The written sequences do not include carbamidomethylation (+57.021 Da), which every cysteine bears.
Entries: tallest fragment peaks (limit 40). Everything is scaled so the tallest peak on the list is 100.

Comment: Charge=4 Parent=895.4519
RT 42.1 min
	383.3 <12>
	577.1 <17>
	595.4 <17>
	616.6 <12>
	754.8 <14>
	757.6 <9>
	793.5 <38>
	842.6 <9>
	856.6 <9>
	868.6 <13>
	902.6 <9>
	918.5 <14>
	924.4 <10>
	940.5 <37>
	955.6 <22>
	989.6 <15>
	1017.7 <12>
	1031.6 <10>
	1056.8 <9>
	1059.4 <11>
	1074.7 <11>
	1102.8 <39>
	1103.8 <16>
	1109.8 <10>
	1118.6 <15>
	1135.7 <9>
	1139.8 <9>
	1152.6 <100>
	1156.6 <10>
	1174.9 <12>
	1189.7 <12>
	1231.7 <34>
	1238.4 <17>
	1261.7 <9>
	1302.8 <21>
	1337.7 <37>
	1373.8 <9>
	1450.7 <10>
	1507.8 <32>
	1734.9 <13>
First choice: ISISGIREVFEAAGDDAINLGLGQPDFPTPDHAR [very strong]
Formula: C157H244N44O52; Bond coverage: 18 of 33; Order not shown by the fragments: I1-E8, G14-D15, D16-A17, N19-L20, G23-Q24, P25-D26, P28-T29, P30-D31, H32-A33
Annotation: y3 (383.3), y5 (595.4), y7 (793.5), y8 (940.5), y10 (1152.6), y10++ (577.1), y12 (1337.7), y13 (1450.7), y14 (1507.8), y16 (1734.9), y17++ (924.4), y19++ (1017.7), y23++ (1174.9), b8 (856.6), b9 (955.6), b10 (1102.8), b11 (1231.7), b11++ (616.6), b12 (1302.8), b13 (1373.8), b33+++ (1135.7), a10 or y20++ (1074.7)

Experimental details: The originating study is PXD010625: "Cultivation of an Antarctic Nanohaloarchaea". Sample conditions: run type: fraction series; organism: Candidatus Nanohaloarchaeum antarcticus with Halorubrum lacusprofundi (enrichment co-culture); material: cells (whole cell protein extract); extract: SDS-PAGE gel slice, in-gel trypsin digest; fraction: gel slice below 52 kDa. Peptides were generated by digestion with trypsin. Spectrometer: Orbitrap Fusion Lumos. MS2 resolution: low (0.5 m/z tolerance).